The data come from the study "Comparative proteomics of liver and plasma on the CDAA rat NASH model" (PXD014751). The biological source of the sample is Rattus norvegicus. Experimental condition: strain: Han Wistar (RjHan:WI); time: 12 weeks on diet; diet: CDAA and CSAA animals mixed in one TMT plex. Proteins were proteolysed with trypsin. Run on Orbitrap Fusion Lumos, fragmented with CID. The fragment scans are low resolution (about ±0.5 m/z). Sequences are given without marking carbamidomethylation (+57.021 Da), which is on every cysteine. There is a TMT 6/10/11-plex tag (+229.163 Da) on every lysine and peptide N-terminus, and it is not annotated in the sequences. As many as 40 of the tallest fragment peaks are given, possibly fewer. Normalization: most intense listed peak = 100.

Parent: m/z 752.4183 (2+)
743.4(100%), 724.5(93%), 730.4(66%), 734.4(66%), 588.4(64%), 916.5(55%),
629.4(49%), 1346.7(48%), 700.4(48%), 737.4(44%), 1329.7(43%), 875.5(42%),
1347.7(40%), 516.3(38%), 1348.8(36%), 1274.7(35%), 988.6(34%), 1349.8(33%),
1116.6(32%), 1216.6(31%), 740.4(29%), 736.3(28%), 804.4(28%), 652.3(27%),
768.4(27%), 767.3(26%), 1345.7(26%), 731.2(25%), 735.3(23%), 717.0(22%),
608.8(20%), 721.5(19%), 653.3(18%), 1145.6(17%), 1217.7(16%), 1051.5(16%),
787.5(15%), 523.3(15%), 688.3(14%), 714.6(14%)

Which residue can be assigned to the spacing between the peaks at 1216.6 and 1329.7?
The interval measures 113.1 and matches leucine or isoleucine (L/I), residue mass 113.1.

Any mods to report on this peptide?
No reportable modification.

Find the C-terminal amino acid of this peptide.
That is arginine (R).

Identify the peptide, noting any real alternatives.
GTGALASETQALR (0.99)

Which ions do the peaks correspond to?
516.3 (b4), 588.4 (y5), 629.4 (b5), 700.4 (b6), 743.4 (prec-H2O++), 787.5 (b7), 804.4 (y7), 875.5 (y8), 916.5 (b8), 988.6 (y9), 1116.6 (y11), 1145.6 (b10), 1216.6 (b11), 1217.7 (y12), 1329.7 (b12)

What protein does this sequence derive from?
C-type lectin domain family 4 member F (Clec4f, P10716), residues 160 to 172.

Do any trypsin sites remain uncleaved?
Missed sites: 0.

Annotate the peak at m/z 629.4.
You are looking at b5 at m/z 629.4, which corresponds to the first 5 residues (GTGAL), charge 1+.